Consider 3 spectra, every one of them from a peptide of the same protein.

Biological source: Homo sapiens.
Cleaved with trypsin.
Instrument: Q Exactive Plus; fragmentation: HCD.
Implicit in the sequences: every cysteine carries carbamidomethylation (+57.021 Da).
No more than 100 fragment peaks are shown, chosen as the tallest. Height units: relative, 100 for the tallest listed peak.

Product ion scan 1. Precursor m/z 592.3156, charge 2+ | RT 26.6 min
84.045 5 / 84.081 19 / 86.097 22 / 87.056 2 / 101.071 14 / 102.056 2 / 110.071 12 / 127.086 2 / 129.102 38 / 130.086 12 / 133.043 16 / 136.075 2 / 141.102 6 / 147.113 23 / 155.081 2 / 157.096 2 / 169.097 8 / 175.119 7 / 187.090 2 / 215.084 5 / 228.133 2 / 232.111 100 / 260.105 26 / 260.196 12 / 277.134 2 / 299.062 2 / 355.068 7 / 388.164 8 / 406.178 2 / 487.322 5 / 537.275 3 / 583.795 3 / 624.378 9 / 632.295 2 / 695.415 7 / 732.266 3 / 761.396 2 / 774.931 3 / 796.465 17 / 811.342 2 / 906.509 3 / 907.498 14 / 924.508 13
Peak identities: y1 +K at 147.113; y2 +L at 260.196; y4 +NI at 487.322; y5 +H at 624.378; y6 +A at 695.415; y7 +T at 796.465; b2 +CV at 260.105; b3 +Q at 388.164; b7 at 811.342; b7++ at 406.178; y1-H2O at 129.102; y1-NH3 at 130.086; y8-H2O at 906.509; y8-NH3 at 907.498; a1 at 133.043; a2 at 232.111; parent-NH3++ at 583.795; internal VQ at 228.133; imm. Q-NH3 at 84.045; imm. K-NH3 at 84.081; imm. L/I at 86.097; imm. N at 87.056; imm. Q at 101.071; imm. H at 110.071
Potential peptides:
1. CVQTAHNILK	99%

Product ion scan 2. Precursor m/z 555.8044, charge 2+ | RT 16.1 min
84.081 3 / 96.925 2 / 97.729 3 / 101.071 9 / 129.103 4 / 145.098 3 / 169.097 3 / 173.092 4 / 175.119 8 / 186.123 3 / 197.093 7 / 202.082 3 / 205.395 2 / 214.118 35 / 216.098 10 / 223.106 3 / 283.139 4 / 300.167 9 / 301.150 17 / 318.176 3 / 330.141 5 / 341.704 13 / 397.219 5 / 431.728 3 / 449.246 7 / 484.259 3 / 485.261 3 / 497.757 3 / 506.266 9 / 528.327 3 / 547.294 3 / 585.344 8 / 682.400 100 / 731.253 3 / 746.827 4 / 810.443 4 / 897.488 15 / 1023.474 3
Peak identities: y1 +R at 175.119; y4 +PQK at 528.327; y5 +G at 585.344; y6 +P at 682.400; y6++ at 341.704; y7 +Q at 810.443; y8 +S at 897.488; y8++ at 449.246; y9++ +N at 506.266; b2 +VN at 214.118; b3 +S at 301.150; y7-NH3++ at 397.219; y9-NH3++ at 497.757; b2-NH3 at 197.093; b3-H2O at 283.139; a2 at 186.123; parent-NH3++ at 547.294; internal NS at 202.082; internal SQ at 216.098; internal NSQ at 330.141; imm. K-NH3 at 84.081; imm. Q at 101.071
Potential peptides:
1. VNSQPGPQKR	99%

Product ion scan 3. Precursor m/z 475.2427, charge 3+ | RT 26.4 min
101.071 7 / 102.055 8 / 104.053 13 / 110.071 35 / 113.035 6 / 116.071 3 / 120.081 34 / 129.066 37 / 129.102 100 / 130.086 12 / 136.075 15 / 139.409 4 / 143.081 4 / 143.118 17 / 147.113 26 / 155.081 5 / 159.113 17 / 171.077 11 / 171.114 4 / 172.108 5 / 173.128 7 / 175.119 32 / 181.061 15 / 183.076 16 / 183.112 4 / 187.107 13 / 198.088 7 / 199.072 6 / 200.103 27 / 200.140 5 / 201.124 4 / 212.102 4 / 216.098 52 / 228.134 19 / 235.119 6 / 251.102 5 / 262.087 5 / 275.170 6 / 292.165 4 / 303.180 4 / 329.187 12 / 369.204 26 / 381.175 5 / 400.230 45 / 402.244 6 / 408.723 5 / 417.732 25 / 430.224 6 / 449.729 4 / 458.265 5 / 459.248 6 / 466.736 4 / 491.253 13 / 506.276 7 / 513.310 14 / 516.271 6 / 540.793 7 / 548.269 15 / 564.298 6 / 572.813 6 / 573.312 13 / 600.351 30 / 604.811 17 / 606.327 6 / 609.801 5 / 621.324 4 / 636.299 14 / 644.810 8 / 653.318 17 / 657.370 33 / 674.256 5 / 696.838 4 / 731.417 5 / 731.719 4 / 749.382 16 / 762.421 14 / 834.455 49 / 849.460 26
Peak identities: y1 +R at 175.119; y2 +Q at 303.180; y3 +P at 400.230; y4 +L at 513.310; y5 +S at 600.351; y6++ +H at 369.204; y7 +P at 834.455; y7++ at 417.732; y8++ +M[+15.9949] at 491.253; y9++ +N at 548.269; y10++ +L at 604.811; b2 +TN at 216.098; b3 +L at 329.187; y5-NH3++ at 292.165; y7-H2O++ at 408.723; y8-CH4SO++ at 459.248; y9-CH4SO++ at 516.271; y10-CH4SO++ at 572.813; y11-NH3++ at 653.318; b2-H2O at 198.088; b2-NH3 at 199.072; imm. Q at 101.071; imm. M at 104.053; imm. H at 110.071
Potential peptides:
1. TNLNM[+15.9949]PHSLPQR	99%

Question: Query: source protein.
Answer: Ubiquitin-associated and SH3 domain-containing protein B (UBASH3B, Q8TF42).

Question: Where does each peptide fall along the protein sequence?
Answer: VNSQPGPQKR (375-384), TNLNMPHSLPQR (417-428), CVQTAHNILK (474-483).

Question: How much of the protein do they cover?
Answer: A total of 32 of 649 residues (5%).